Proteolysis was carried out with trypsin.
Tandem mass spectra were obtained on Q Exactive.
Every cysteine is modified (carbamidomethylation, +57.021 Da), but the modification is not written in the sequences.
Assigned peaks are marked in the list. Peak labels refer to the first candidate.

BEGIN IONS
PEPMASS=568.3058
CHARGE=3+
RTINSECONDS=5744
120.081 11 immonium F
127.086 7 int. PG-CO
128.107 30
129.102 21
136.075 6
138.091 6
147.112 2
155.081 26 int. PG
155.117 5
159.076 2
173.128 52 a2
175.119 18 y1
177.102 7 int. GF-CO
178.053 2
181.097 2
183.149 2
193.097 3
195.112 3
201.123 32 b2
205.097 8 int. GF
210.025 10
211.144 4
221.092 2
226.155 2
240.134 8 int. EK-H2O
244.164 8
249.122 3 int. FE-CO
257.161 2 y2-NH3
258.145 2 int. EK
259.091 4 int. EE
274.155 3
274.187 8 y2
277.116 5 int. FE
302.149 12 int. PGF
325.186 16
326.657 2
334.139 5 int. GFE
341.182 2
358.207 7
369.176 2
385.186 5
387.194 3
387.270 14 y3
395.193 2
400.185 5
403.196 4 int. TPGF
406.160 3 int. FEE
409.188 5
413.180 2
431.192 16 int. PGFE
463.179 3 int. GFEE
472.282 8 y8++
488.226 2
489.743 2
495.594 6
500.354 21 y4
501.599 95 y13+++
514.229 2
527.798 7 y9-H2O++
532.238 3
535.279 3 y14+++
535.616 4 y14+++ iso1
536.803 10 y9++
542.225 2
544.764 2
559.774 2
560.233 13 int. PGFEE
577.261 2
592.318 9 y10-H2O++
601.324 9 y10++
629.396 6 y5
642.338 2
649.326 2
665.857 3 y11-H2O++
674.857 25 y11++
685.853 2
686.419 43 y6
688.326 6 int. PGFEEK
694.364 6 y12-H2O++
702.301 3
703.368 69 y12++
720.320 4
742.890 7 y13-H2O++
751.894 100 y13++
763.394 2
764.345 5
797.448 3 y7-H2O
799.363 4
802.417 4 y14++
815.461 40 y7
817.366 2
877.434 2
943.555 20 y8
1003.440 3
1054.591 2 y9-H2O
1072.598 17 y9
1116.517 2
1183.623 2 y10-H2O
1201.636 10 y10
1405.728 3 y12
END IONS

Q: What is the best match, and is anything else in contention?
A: VTPGFEEKEGELLVR
Confidence in the match: 0.99